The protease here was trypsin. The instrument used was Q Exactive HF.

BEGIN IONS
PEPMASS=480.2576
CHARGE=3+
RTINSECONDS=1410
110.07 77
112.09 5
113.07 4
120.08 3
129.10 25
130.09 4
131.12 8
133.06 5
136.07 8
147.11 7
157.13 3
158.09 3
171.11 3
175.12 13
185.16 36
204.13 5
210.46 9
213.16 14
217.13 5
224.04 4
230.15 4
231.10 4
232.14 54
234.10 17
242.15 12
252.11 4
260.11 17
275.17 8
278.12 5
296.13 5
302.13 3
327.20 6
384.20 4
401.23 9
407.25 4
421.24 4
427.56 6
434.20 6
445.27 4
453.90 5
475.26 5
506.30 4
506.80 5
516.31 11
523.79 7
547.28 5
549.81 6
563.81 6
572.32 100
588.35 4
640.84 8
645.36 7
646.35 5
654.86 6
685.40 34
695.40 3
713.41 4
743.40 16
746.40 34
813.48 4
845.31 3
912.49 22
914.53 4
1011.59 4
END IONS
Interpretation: GTHPFRPVLSDGR, confident
Mods: none
Error: +2.3 ppm
Share of listed intensity explained: 46%
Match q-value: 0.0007
Order taken from the database: G1-T2, F5-R6, S10-D11
Matched peaks: imm H = 110.07 | imm R-17 = 112.09 | imm F = 120.08 | y1-17 = 158.09 | y1 = 175.12 | y2 = 232.14 | b3-18 = 278.12 | b3 = 296.13 | internal-PFR = 401.23 | y11(3+) = 427.56 | y4 = 434.20 | y9(2+) = 523.79 | y5 = 547.28 | y10-17(2+) = 563.81 | y10(2+) = 572.32 | y11(2+) = 640.84 | y6 = 646.35 | y7 = 743.40
Another precursor seems to contribute: VLTEAAVAGK/2 at m/z 479.78, with y1 = 147.11 | y2 = 204.13 | b2 = 213.16 | y3 = 275.17 | y5 = 445.27 | y6 = 516.31 | y7 = 645.36 | y8 = 746.40